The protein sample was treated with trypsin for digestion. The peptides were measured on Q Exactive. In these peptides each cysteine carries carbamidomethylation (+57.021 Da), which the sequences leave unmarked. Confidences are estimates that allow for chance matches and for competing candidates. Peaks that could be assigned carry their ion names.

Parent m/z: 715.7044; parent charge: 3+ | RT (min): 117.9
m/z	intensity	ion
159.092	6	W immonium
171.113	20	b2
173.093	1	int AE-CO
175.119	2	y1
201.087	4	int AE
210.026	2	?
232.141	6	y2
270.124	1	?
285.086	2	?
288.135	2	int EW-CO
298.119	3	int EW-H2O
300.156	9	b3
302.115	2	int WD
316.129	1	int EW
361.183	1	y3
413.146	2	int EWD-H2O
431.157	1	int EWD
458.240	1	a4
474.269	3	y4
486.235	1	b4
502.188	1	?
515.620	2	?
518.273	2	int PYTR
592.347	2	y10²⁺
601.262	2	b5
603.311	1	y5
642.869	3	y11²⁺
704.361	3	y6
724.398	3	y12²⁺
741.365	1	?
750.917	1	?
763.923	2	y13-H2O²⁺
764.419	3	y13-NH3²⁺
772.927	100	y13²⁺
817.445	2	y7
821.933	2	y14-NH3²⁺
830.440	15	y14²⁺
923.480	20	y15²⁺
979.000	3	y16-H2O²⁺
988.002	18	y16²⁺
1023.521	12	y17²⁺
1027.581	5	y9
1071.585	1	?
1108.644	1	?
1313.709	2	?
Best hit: VAEWDPYTRPILTEIEGR
Conf.: 99%
Monoisotopic mass: 2144.0902 Da
Bond coverage: 16 of 17
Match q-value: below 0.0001
Residues whose order the peaks leave open: P10-I11